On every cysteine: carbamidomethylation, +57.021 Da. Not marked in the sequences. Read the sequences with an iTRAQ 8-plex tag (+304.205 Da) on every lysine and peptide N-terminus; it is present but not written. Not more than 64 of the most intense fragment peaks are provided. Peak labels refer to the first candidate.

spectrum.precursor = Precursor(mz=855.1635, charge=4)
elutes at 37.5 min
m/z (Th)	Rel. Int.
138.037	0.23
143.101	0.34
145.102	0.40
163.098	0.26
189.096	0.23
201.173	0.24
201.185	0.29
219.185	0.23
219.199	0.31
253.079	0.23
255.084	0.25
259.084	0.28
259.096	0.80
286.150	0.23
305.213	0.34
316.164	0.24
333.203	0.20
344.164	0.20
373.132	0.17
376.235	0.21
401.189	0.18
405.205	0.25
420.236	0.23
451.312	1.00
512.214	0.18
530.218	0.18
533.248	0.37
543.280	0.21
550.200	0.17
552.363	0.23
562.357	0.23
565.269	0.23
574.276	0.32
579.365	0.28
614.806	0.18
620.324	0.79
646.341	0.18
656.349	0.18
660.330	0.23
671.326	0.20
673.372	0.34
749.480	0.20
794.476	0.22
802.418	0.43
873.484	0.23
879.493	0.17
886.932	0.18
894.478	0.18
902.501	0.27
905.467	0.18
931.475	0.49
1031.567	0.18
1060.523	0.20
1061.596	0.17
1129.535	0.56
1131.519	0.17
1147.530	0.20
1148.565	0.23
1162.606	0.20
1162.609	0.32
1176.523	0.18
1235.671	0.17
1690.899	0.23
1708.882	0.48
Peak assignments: 305.21 is intact tag; 420.24 is b1; 451.31 is y1; 562.36 is y2-NH3; 579.37 is y2; 620.32 is b3; 749.48 is y4; 1176.52 is b8; 1708.88 is y12
Suggested sequence: N[Deamidated]AEPSEDQIAYEGPDFQDLDEGLQK
Estimated confidence: 80%
Runners-up: none found

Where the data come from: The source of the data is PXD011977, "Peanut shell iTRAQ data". In terms of species, the sample is from Arachis hypogaea. The sample: run type: fraction series; material: shell; extract: high-pH reversed-phase peptide fraction; itraq channels: mixed treatment conditions. Digestion: trypsin. The data come from TripleTOF 5600.